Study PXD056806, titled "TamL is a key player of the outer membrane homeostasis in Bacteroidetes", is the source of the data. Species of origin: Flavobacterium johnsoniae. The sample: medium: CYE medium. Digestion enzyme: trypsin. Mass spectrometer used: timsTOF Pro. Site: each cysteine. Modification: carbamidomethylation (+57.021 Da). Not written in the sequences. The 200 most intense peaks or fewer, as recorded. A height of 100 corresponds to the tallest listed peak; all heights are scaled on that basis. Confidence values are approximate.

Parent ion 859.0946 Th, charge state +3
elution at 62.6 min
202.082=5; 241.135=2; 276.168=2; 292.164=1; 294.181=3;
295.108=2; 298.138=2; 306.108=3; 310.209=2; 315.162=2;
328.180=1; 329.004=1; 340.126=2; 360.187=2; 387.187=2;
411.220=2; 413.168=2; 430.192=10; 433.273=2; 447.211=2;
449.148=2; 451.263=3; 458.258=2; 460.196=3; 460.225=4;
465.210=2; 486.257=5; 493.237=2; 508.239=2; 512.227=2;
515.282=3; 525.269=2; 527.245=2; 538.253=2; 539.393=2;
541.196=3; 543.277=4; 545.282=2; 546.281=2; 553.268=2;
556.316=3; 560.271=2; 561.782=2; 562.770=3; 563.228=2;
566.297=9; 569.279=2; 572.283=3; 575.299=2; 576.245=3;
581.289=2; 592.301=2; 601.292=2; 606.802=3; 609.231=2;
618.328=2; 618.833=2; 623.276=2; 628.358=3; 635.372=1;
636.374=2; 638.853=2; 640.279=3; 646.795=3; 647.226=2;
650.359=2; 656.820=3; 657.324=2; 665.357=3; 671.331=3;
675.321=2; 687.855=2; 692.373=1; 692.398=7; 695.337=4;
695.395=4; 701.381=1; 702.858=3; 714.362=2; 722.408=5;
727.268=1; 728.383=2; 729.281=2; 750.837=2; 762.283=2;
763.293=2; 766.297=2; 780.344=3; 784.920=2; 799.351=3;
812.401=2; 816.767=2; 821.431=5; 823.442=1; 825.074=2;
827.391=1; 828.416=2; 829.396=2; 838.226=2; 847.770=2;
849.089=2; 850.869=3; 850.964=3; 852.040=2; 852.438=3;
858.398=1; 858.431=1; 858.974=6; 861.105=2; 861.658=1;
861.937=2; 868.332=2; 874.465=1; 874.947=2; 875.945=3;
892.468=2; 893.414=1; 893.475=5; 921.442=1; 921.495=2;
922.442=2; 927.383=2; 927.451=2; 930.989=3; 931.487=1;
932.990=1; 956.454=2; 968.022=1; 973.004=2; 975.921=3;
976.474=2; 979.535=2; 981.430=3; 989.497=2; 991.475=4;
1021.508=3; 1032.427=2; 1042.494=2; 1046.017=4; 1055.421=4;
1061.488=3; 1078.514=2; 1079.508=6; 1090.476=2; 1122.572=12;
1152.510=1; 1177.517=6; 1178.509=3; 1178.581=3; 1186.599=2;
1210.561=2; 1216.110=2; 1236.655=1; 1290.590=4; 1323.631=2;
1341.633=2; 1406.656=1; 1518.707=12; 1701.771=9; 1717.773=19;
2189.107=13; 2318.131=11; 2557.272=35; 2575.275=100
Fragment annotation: 433.273 y4, 635.372 y6, 692.398 y7, 821.431 y8, 411.220 y8²⁺, 892.468 y9, 1021.508 y10, 1122.572 y11, 561.782 y11²⁺, 618.328 y12²⁺, 930.989 y17²⁺, 2189.107 y20, 2318.131 y21, 387.187 b3, 486.257 b4, 828.416 b7, 991.475 b8, 1078.514 b9, 874.465 y9-H2O, 553.268 y11-NH3²⁺, 1061.488 b9-NH3, 1323.631 b11-NH3, 2575.275 parent, 618.833 y12²⁺ 13C, 931.487 y17²⁺ 13C
Proposed sequence: EKEVNDLYSVYITEAEGTTGTKK, firm, 99%
Modified residues: none | Formula: C112H179N27O42 | Precursor mass error: -3.2 ppm | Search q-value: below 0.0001 | From protein: DUF4407 domain-containing protein (SAMN05444388_101575, A0A1M5GUU5) | Protein positions: 167-189 | Species: Flavobacterium johnsoniae | Residues whose order the peaks leave open: E1-K2, N5-D6, V10-Y11, G20-K23